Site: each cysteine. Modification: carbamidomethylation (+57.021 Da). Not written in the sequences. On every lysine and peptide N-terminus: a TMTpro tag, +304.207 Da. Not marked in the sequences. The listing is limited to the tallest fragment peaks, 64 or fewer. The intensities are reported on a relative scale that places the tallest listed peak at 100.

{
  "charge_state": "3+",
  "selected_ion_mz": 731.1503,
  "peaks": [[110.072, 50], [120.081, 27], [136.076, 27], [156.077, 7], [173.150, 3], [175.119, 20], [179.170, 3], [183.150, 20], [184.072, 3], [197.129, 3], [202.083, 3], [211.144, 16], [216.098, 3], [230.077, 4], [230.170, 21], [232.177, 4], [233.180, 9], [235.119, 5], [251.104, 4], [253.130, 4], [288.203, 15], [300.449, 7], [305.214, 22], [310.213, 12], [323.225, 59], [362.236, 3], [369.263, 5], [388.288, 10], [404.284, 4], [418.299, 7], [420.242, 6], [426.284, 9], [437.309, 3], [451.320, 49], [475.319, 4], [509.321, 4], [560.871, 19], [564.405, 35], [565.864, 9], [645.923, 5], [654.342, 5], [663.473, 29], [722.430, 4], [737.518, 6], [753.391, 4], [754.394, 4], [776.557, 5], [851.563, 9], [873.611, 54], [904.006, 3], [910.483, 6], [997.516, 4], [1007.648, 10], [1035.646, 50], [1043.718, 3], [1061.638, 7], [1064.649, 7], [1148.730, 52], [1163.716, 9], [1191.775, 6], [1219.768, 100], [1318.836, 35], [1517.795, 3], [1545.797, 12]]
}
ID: KNPSIAVPIVLK
Confidence: almost certain
Molecular formula: C84[13C]21H182N18[15N]6O24
Calculated mass: 2190.4285 Da
Precursor error: +0.2 ppm
Explained intensity: 57%
Organism: Homo sapiens
Precursor neutral mass: 2190.429 Da
Order not shown by the fragments: P3-S4
Marked peaks:
int PI-CO	183.150
int VP	197.129
int PI	211.144
cleaved tag	305.214
int VPI	310.213
b1++	369.263
b2++	426.284
y5++	437.309
y1	451.320
b4-H2O++	509.321
y2	564.405
b5-H2O++	565.864
y3	663.473
b1	737.518
y4	776.557
b2	851.563
y5	873.611
a4	1007.648
b4	1035.646
y7	1043.718
b5	1148.730
a6	1191.775
b6	1219.768
b7	1318.836

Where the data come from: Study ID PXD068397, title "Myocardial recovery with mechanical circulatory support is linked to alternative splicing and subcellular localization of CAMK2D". The sample comes from Homo sapiens. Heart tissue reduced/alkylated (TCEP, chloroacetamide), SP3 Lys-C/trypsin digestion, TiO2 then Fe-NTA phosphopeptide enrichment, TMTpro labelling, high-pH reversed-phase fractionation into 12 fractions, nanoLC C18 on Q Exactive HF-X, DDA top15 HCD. The enzyme used for digestion was trypsin. The instrument in this experiment was Q Exactive HF-X. The software merged each recognised isotope cluster into one peak at charge 1.